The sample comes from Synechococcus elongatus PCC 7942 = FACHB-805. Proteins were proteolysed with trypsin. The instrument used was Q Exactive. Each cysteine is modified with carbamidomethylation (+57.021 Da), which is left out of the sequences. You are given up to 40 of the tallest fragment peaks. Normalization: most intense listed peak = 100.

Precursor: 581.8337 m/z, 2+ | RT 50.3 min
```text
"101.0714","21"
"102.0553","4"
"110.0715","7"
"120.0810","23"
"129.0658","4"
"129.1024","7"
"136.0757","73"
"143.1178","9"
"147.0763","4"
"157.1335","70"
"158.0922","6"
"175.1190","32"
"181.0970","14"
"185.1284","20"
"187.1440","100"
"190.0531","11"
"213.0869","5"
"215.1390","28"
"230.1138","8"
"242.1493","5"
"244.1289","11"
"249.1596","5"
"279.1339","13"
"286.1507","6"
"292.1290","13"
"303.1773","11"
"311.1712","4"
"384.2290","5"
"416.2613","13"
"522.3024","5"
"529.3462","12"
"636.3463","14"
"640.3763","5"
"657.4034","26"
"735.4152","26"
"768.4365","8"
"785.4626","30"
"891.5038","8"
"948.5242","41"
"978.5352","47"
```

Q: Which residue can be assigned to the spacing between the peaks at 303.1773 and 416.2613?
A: The residue matching the gap of 113.0840 is leucine or isoleucine (L/I), residue mass 113.0841.

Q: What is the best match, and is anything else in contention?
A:
1. TLYQQLLQR (secure, 99%)

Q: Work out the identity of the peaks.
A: imm. Q (101.0714) | imm. Y (136.0757) | y1-NH3 (158.0922) | y1 (175.1190) | a2 (187.1440) | b2 (215.1390) | int QL (242.1493) | y2-NH3 (286.1507) | int YQ (292.1290) | y2 (303.1773) | y3 (416.2613) | y4 (529.3462) | y5-NH3 (640.3763) | y5 (657.4034) | y6-NH3 (768.4365) | y6 (785.4626) | y7 (948.5242)

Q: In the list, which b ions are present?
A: b2.

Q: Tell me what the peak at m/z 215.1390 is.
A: m/z 215.1390 corresponds to b2, i.e. the first 2 residues (TL), charge 1+.

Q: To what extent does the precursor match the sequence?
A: A theoretical m/z of 581.8326 puts the error at +1.9 ppm.

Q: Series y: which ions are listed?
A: y1, y2, y3, y4, y5, y6 and y7.